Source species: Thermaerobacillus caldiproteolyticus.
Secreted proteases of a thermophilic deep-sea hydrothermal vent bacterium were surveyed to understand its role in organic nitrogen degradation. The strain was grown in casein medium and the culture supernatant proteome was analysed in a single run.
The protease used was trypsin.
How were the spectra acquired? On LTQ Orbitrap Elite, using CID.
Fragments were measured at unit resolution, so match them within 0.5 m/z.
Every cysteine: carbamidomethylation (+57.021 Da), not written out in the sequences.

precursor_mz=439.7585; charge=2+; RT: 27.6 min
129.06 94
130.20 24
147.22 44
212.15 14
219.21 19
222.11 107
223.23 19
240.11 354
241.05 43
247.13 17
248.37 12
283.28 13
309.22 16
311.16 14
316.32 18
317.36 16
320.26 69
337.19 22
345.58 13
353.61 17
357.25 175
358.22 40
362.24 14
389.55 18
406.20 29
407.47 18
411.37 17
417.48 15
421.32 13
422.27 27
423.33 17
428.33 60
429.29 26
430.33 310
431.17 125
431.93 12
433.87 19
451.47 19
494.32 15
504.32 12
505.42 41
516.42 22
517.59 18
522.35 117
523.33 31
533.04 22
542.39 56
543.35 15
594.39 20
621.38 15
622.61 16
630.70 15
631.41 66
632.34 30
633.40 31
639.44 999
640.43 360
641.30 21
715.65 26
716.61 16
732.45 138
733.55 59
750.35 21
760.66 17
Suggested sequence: [Gln->pyro-Glu]-QKPNAPIK
Certainty: firm
Close rivals: n/a
PTMs: cyclisation to pyroglutamate on the N-terminus | Share of listed intensity explained: 74% | Neutral mass: 877.502 Da
Fragment matches:
129.06 → y1-H2O
147.22 → y1
222.11 → b2-H2O
240.11 → b2
337.19 → b3
357.25 → y3
358.22 → y3 13C
428.33 → y4
430.33 → precursor-H2O++
505.42 → b5-NH3
522.35 → b5
523.33 → b5 13C
542.39 → y5
543.35 → y5 13C
639.44 → y6
640.43 → y6 13C
732.45 → b7
733.55 → b7 13C